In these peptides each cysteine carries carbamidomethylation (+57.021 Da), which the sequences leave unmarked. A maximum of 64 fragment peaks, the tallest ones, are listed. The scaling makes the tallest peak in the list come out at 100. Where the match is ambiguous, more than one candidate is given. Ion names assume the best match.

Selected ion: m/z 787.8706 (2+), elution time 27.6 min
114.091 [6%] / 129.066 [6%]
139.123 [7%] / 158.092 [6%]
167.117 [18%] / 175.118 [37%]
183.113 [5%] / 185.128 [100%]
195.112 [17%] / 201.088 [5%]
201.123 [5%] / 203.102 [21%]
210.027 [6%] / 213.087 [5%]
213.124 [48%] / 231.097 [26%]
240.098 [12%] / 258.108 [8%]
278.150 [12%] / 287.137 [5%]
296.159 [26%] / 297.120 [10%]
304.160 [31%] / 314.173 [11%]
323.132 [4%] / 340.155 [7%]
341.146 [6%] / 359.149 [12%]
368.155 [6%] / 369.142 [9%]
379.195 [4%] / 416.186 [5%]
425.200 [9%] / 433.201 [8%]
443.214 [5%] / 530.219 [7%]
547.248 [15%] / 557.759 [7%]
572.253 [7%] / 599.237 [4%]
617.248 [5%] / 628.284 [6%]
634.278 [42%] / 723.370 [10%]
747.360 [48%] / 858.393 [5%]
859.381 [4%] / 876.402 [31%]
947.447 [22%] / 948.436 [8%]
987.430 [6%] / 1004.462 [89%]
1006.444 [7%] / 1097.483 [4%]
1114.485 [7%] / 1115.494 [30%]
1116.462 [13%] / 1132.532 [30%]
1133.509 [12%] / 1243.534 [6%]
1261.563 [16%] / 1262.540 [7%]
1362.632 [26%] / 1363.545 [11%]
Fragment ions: 175.118 (y1 +R); 304.160 (y2 +E); 433.201 (y3 +E); 547.248 (y4 +N); 634.278 (y5 +S); 747.360 (y6 +L); 876.402 (y7 +E); 947.447 (y8 +A); 1004.462 (y9 +G); 1132.532 (y10 +Q); 1261.563 (y11 +E); 1362.632 (y12 +T); 213.124 (b2 +[+42.0106]-AV); 314.173 (b3 +T); 443.214 (b4 +E); 628.284 (b6 +QG); 158.092 (y1-NH3); 287.137 (y2-NH3); 530.219 (y4-NH3); 617.248 (y5-NH3); 858.393 (y7-H2O); 859.381 (y7-NH3); 987.430 (y9-NH3); 1115.494 (y10-NH3); 557.759 (y10-H2O(2+)); 1243.534 (y11-H2O); 195.112 (b2-H2O); 296.159 (b3-H2O); 425.200 (b4-H2O); 185.128 (a2); 129.066 (GA internal); 183.113 (VT-H2O internal); 201.088 (AE internal); 201.123 (VT internal); 203.102 (TE-CO internal); 213.087 (TE-H2O internal); 231.097 (TE internal); 240.098 (EQ-H2O internal); 258.108 (EQ internal)
Putative IDs:
1) [+42.0106]-AVTEQGAELSNEER: fairly confident
Monoisotopic mass: 1573.7220 Da; Precursor error: +3.0 ppm; Bond coverage: 12 of 13; Protein's organism: Mus musculus; Neutral mass: 1573.727 Da; Residues the ladder does not order: A1-V2

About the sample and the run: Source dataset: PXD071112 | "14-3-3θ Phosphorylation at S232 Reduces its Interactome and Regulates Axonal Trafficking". The analysed material came from Mus musculus. Recorded for this sample: material: cerebral cortex; genotype: 14-3-3θ S232A knock-in; sex: male; time: 3 months of age; extract: anti-14-3-3θ immunoprecipitation. Enzyme used for proteolysis: trypsin. The measurements used LTQ Orbitrap Velos as the mass spectrometer and HCD for fragmentation.